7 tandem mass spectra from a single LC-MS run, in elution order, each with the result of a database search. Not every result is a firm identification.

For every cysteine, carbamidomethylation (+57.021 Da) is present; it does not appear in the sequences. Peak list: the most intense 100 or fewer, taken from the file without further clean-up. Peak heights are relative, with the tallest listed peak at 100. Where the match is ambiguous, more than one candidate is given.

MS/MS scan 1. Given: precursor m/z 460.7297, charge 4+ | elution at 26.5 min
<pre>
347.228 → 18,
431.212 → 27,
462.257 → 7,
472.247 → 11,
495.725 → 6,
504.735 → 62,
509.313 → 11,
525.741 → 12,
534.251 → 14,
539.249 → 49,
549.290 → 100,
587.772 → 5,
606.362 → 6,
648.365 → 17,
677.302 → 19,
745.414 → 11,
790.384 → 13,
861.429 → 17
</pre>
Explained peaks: 347.23 y3, 431.21 b8++, 495.73 b9-H2O++, 504.74 b9++, 539.25 b10-H2O++, 549.29 y5, 587.77 b11-H2O++, 648.37 y6, 677.30 b6, 745.41 y7, 790.38 b7, 861.43 b8
Likeliest peptide: SDSIHHIAM[+15.9949]SPVSDSLK
Match confidence: confident
Error: +3.5 ppm; Cleavages seen: 8 of 16; Precursor neutral mass: 1838.890 Da; Residues the ladder does not order: S1-H6, S13-D14, S15-K17

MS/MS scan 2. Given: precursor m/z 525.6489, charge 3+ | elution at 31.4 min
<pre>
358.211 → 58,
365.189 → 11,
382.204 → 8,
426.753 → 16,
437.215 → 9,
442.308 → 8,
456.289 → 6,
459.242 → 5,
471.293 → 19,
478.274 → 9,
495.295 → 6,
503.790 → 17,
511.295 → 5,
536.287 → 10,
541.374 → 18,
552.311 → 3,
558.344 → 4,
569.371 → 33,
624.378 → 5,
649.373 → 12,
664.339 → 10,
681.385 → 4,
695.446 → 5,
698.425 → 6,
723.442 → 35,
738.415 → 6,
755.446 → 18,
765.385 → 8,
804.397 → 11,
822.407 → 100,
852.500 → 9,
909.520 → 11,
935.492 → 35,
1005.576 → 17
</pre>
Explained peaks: 358.21 y3, 426.75 y8++, 437.22 PGPGQ internal, 471.29 y4, 495.30 PGQVI internal, 503.79 y10++, 536.29 PGPGQV internal, 541.37 a5, 569.37 b5, 695.45 a7, 698.43 y6, 723.44 b7, 738.42 y7-NH3, 755.45 y7, 852.50 y8, 909.52 y9, 1005.58 b10
Likeliest peptide: KIDIVPGPGQVIPNK
Match confidence: confident
Error: +3.6 ppm; Cleavages seen: 8 of 14; Precursor neutral mass: 1573.925 Da; Residues the ladder does not order: K1-V5, P13-K15

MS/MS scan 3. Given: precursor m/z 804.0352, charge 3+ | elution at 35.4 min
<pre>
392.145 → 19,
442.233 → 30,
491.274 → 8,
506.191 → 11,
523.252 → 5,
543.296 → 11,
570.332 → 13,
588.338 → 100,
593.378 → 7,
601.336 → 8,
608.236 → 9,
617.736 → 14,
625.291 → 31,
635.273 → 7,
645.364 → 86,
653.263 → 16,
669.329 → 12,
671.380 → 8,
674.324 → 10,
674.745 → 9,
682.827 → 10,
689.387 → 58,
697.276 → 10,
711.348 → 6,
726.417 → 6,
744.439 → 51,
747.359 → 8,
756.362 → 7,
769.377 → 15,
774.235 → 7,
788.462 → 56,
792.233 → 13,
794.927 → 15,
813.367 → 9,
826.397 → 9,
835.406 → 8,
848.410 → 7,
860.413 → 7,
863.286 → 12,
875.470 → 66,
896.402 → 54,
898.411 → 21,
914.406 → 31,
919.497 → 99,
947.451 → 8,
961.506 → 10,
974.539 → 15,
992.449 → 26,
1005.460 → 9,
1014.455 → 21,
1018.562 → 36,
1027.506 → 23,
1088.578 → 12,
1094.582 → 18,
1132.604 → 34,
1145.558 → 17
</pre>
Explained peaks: nothing assigned
Likeliest peptide: unknown
Precursor neutral mass: 2409.084 Da

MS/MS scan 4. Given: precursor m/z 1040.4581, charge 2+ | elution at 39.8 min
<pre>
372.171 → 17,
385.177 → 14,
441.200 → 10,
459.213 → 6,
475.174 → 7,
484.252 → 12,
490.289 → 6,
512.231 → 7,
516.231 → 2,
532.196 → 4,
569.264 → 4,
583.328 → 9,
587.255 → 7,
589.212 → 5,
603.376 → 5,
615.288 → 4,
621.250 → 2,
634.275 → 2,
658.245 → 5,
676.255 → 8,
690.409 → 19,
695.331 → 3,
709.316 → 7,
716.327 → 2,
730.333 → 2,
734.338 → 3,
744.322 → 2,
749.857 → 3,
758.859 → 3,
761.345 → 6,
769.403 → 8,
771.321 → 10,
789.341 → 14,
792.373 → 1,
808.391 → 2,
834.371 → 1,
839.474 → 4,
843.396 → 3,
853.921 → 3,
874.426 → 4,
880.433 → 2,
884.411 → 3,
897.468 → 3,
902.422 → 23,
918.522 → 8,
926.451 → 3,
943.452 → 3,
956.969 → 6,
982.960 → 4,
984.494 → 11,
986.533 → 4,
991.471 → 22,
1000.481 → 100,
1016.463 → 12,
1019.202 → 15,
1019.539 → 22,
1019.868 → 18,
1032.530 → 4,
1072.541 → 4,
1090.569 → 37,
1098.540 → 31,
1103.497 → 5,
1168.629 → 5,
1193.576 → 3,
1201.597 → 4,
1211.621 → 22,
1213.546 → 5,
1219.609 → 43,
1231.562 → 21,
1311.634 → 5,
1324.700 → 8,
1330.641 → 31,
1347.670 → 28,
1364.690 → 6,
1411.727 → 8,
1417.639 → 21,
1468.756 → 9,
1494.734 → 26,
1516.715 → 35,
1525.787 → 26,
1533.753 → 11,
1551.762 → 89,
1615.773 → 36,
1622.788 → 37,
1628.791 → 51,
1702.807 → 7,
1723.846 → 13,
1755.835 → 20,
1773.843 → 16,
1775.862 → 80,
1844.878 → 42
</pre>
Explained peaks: nothing assigned
Likeliest peptide: no reliable match
Precursor neutral mass: 2078.902 Da
Part of the spectrum fits: DIETAGFQEGDEVSLETLK/2 at m/z 1041.00, with 490.29 y4, 734.34 b7, 1090.57 y10, 1219.61 y11, 1347.67 y12, 1494.73 y13, 1551.76 y14, 1622.79 y15, 1723.85 y16

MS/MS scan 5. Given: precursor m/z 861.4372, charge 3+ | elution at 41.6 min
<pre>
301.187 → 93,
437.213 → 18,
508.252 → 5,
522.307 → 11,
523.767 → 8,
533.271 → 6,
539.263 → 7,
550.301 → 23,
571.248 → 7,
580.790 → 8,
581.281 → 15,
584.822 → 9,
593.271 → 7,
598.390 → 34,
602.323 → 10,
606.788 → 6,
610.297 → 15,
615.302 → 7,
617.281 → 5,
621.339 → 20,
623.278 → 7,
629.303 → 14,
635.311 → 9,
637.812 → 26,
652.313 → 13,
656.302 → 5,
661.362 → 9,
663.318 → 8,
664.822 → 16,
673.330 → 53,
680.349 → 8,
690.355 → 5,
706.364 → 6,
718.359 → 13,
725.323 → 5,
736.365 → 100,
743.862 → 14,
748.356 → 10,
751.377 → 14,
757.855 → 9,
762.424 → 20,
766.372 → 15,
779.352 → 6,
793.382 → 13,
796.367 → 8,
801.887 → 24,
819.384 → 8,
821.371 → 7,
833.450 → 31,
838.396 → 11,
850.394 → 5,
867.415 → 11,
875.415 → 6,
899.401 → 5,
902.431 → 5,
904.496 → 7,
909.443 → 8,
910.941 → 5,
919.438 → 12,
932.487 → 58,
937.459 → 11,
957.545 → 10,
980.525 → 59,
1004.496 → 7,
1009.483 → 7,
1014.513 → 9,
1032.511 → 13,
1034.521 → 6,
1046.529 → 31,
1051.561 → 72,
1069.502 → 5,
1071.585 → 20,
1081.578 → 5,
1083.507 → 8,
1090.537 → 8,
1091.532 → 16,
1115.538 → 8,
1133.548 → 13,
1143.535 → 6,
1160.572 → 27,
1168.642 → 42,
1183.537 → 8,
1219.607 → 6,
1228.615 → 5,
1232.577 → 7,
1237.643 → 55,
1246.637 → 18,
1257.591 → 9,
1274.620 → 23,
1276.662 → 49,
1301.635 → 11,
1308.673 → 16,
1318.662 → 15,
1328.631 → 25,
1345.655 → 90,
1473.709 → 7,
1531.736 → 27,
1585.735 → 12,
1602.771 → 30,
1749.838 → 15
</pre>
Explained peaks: nothing assigned
Likeliest peptide: unassigned
Precursor neutral mass: 2581.290 Da

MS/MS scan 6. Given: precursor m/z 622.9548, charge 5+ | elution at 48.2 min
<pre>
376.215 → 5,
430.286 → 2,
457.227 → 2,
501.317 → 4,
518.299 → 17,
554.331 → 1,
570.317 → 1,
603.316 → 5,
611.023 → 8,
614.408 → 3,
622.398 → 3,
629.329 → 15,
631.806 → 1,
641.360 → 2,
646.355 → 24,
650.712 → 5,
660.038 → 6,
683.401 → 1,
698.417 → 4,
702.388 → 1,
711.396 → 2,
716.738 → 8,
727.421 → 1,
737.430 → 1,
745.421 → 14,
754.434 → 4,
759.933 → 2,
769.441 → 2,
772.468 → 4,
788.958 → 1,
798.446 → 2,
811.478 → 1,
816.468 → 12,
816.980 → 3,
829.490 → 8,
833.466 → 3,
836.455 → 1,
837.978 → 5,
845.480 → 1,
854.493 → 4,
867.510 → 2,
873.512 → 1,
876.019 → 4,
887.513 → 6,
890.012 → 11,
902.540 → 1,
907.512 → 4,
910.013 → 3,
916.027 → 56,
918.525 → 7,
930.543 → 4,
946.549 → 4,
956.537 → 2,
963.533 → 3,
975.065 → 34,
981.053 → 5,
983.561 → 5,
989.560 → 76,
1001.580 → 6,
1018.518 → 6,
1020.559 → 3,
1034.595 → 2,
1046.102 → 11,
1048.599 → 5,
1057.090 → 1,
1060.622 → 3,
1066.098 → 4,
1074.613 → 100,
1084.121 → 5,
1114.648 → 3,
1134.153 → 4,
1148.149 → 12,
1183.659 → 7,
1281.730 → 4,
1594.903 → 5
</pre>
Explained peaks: 376.22 y4, 518.30 y6, 554.33 b5, 611.02 b17+++, 629.33 y7-NH3, 646.36 y7, 660.04 b18+++, 716.74 b20+++, 727.42 y8-H2O, 745.42 y8, 772.47 b14++, 798.45 y9-H2O, 816.47 y9, 837.98 b15++, 867.51 b8, 887.51 b16++, 907.51 b17-NH3++, 916.03 b17++, 963.53 y10, 981.05 b18-NH3++, 989.56 b18++, 1020.56 y11, 1046.10 b19++, 1066.10 b20-NH3++, 1074.61 b20++, 1114.65 b10-H2O, 1148.15 b21++, 1183.66 b22++
Likeliest peptide: AQLQLAEIKHARLAMVGFLGFAVQAAATGK
Match confidence: probable
Error: +4.9 ppm; Cleavages seen: 14 of 29; Precursor neutral mass: 3109.738 Da; Residues the ladder does not order: A1-L5, A6-I8, K9-A14, A27-K30

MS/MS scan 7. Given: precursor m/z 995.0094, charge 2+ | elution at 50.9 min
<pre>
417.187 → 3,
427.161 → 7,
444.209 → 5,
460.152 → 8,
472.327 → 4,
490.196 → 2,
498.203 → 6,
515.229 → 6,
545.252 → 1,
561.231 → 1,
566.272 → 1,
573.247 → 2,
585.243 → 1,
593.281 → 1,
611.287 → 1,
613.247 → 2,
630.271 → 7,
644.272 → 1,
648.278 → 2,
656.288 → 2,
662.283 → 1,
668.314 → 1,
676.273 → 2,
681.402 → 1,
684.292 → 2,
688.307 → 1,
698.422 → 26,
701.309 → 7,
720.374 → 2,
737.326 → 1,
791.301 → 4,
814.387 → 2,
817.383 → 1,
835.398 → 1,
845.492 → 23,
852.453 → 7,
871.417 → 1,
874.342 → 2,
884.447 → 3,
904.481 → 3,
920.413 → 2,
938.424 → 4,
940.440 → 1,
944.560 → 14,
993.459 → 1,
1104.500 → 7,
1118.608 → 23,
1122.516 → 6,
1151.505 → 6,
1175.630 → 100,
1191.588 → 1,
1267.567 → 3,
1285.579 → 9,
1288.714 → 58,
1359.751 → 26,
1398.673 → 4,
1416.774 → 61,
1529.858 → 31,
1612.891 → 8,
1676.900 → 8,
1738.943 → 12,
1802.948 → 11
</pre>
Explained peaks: nothing assigned
Likeliest peptide: no confident match
Precursor neutral mass: 1988.004 Da

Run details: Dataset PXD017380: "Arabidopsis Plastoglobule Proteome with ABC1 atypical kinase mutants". Biological source: Arabidopsis thaliana. Sample conditions: strain: Col-0; time: 2.5 weeks growth; medium: soil, 16 hour photoperiod. The peptides come from proteins digested with trypsin. MS/MS acquired on Q Exactive.